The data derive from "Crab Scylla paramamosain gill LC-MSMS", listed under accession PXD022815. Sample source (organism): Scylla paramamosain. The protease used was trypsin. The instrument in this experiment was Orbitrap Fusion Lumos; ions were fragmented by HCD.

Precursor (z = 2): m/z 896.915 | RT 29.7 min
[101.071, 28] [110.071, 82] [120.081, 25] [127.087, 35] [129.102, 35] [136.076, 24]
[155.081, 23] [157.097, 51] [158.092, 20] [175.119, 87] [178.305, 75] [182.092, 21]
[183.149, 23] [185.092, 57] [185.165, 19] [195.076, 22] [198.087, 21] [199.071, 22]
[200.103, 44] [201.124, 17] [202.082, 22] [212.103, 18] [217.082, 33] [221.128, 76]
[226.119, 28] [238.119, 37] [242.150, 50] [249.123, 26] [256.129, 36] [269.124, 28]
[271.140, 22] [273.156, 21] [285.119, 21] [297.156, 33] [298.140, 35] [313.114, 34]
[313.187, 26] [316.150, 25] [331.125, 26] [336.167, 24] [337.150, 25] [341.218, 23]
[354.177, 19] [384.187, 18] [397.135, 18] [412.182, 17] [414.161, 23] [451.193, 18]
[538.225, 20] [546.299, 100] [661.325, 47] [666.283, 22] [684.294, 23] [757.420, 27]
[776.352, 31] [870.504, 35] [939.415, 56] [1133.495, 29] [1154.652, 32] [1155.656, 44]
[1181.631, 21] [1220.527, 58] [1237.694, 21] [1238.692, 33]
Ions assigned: {"175.12": "y1 +R", "546.30": "y6", "661.33": "y7 +D", "776.35": "y8 +D", "939.42": "y9 +Y", "1133.50": "y11 +GH", "1220.53": "y12 +S", "249.12": "b2 +TF", "158.09": "y1-NH3", "221.13": "a2", "110.07": "immonium H", "120.08": "immonium F", "136.08": "immonium Y"}
Top candidate: TFNPLSGHYDDGGVSAR (high)
Mods: none; Formula: C77H113N23O27; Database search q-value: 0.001; Protein match: Tyrosinase copper-binding domain-containing protein (O3P69_015363, A0AAW0T582); Protein positions: 60-76; Organism: Scylla paramamosain; Specificity: one end was not made by the enzyme